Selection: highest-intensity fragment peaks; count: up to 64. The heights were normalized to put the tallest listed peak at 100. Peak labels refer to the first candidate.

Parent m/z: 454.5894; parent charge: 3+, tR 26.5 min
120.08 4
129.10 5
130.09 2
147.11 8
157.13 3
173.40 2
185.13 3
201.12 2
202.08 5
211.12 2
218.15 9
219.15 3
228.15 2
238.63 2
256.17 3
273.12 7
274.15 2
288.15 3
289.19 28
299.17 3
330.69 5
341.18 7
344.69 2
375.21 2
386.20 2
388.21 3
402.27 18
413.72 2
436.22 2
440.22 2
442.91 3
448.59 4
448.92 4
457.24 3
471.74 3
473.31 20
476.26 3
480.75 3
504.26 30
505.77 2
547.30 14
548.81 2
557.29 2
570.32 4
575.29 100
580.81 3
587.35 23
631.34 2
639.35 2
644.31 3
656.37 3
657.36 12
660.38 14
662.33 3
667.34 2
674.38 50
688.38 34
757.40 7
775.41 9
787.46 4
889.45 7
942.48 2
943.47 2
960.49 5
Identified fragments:
ion	m/z
y(1) +K	147.11
y(2) +A	218.15
y(3) +A	289.19
y(4) +I	402.27
y(5) +A	473.31
y(6) +N	587.35
y(7) +S	674.38
y(8) +L	787.46
b(2) +AR	228.15
b(3) +F	375.21
b(4) +E	504.26
b(5) +A	575.29
b(5)++	288.15
b(6) +L	688.38
b(6)++	344.69
b(7) +S	775.41
b(7)++	388.21
b(8) +N	889.45
b(9) +A	960.49
b(9)++	480.75
y(1)-H2O	129.10
y(1)-NH3	130.09
y(2)-NH3	201.12
y(6)-NH3	570.32
y(7)-H2O	656.37
y(7)-NH3	657.36
b(2)-NH3	211.12
b(5)-H2O	557.29
b(7)-H2O	757.40
b(8)-H2O++	436.22
b(9)-H2O	942.48
b(9)-NH3	943.47
b(9)-H2O++	471.74
a(4)	476.26
a(5)	547.30
a(6)	660.38
prec-H2O+++	448.59
prec-NH3+++	448.92
internal-AL-CO	157.13
internal-AL	185.13
internal-SN	202.08
internal-AIA	256.17
internal-SNA	273.12
internal-NAI	299.17
internal-ALSN	386.20
Imm-F	120.08
First choice: ARFEALSNAIAAK - 99%
Modifications: none | Theoretical neutral mass: 1360.7463 Da | Cleavages seen: 11 of 12 | From protein: Mycothiol S-conjugate amidase (mca1, A0A0D8FYB5) | Position in protein: 183-195 | Species: Ferrimicrobium acidiphilum | Order taken from the database: A1-R2

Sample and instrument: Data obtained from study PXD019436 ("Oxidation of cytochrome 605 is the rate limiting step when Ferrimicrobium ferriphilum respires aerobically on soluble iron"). The sample comes from Ferrimicrobium acidiphilum DSM 19497. Recorded for this sample: strain: DSM 19497; material: cells. Protease for the digest: trypsin. Recorded with HCD fragmentation (instrument: Orbitrap Fusion).